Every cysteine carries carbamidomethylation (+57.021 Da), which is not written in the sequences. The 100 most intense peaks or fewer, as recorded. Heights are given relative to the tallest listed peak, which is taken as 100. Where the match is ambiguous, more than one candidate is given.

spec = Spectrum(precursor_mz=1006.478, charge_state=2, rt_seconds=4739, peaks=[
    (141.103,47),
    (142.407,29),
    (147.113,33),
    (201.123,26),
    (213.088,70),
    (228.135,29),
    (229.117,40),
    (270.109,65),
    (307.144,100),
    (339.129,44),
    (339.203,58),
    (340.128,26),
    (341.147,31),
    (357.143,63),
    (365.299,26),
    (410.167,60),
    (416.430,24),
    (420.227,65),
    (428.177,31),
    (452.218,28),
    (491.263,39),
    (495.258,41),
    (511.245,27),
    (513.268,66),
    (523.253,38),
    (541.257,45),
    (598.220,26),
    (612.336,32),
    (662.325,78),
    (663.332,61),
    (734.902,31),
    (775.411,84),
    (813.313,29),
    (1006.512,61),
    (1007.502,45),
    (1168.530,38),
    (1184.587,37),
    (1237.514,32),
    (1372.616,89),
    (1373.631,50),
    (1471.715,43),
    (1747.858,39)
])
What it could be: {"APDGSIVGFDYDIGNALCK": "confident, 99%"}
Modified residues: only the fixed ones; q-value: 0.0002
Fragment matches: a2 = 141.10; y1 = 147.11; internal-SI = 201.12; internal-PD = 213.09; internal-DI = 229.12; internal-PDG = 270.11; y2 = 307.14; b4 = 341.15; internal-PDGS = 357.14; b5-H2O = 410.17; y3 = 420.23; b5 = 428.18; y4 = 491.26; a6 = 513.27; b6-H2O = 523.25; b6 = 541.26; y6 = 662.33; y6 isotope = 663.33; y7 = 775.41; y10 = 1168.53; b12 = 1237.51; y12 = 1372.62; y12 isotope = 1373.63; y13 = 1471.72

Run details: The digest was prepared with trypsin. The measurements used Q Exactive as the mass spectrometer and HCD for fragmentation.